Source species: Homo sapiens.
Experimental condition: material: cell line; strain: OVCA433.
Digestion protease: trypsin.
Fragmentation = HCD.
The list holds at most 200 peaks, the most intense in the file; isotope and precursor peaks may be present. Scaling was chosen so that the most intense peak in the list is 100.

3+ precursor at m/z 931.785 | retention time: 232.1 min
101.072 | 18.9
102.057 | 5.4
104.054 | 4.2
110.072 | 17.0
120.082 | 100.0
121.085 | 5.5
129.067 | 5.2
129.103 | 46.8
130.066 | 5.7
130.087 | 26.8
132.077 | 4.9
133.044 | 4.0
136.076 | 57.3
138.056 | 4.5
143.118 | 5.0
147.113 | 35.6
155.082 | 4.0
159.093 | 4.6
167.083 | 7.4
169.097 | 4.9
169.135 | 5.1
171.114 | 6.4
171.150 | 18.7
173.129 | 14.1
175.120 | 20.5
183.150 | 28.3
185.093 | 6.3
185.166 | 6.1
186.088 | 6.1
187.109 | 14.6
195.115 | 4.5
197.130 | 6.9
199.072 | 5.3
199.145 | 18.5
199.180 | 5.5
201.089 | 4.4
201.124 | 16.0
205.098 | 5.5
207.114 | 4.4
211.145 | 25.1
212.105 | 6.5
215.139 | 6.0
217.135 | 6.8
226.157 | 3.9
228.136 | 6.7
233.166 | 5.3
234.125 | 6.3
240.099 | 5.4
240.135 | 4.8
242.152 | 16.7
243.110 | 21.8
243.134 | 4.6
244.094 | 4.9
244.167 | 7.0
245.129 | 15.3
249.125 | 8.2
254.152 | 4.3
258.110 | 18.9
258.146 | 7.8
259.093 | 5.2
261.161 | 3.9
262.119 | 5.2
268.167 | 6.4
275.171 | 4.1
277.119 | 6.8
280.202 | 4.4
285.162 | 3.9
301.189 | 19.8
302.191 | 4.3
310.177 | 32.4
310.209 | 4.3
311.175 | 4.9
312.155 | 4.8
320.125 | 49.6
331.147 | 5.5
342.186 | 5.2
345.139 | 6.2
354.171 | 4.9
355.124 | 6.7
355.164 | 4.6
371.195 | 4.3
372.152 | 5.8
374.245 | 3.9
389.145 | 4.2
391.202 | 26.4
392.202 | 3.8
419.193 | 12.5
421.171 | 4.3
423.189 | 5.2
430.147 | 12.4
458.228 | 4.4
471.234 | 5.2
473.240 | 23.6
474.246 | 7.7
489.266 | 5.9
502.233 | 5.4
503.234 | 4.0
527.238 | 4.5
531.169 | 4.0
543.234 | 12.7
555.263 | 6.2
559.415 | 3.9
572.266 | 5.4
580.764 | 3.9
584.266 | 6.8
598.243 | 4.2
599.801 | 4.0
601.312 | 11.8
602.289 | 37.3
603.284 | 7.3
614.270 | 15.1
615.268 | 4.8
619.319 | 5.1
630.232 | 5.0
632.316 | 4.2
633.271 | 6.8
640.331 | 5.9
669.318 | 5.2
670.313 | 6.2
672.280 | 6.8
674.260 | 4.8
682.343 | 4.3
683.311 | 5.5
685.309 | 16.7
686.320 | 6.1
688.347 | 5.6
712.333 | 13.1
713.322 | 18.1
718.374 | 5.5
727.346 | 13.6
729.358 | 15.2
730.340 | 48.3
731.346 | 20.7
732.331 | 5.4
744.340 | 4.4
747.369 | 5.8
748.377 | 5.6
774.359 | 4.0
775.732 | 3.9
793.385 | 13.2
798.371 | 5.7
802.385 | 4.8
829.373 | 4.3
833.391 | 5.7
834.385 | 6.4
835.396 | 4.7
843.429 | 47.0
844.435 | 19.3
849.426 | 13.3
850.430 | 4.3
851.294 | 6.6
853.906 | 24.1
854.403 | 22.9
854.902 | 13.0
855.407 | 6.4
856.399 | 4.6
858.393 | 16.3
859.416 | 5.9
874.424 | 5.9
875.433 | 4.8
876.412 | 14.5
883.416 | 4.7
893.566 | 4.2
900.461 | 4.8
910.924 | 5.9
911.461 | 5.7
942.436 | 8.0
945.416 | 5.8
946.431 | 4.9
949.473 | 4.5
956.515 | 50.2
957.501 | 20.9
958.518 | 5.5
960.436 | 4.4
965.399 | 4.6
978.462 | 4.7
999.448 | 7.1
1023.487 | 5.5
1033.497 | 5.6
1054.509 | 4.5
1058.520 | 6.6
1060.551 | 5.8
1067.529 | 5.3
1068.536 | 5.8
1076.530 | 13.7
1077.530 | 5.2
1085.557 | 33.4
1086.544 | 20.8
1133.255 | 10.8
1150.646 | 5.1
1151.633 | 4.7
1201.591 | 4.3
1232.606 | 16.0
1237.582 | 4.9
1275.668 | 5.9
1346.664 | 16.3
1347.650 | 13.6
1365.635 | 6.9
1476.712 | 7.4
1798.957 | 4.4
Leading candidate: FGDVSLQESINQENFELLQEYYK [0.99]
Mods: none | Intensity explained: 52% | Bond coverage: 17 of 22 | Source protein: Inositol polyphosphate 4-phosphatase type II (INPP4B, O15327) | Protein positions: 760-782 | Species: Homo sapiens | Observed mass: 2792.333 Da | Residues whose order the peaks leave open: F1-G2, S5-L6, S9-I10, Q12-E13, N14-F15
Peaks accounted for: imm. Q 101.07, imm. E 102.06, imm. F 120.08, imm. F+i 121.09, y1-18 129.10, y1-17 130.09, imm. Y 136.08, y1 147.11, int. VS-18 169.10, int. SL-28 173.13, int. VS 187.11, int. SL 201.12, b2 205.10, int. EL-28 215.14, int. IN 228.14, int. NF-28 234.13, int. QE-18 240.10, int. LQ 242.15, int. NQ 243.11, int. EL 243.13, int. EN 244.09, int. FE-28 249.13, int. QE 258.11, int. NF 262.12, int. FE 277.12, y2 310.18, b3 320.13, int. QES 345.14, int. LQE 371.20, int. NQE 372.15, a4 391.20, a4+i 392.20, b4 419.19, int. QEY 421.17, int. SLQE 458.23, y3 473.24, y3+i 474.25, y4-18 584.27, y4 602.29, b6 619.32, y5-18 712.33, y5-17 713.32, b7-18 729.36, y5 730.34, y5+i 731.35, b7 747.37, b7+i 748.38, y12-18(2+) 793.39, y12(2+) 802.39, y6 843.43, y6+i 844.44, b8-18 858.39, y13(2+) 859.42, b8 876.41, y7 956.52, b10-18 1058.52, y8-17 1068.54, b10 1076.53, b10+i 1077.53, y8 1085.56, y10 1346.66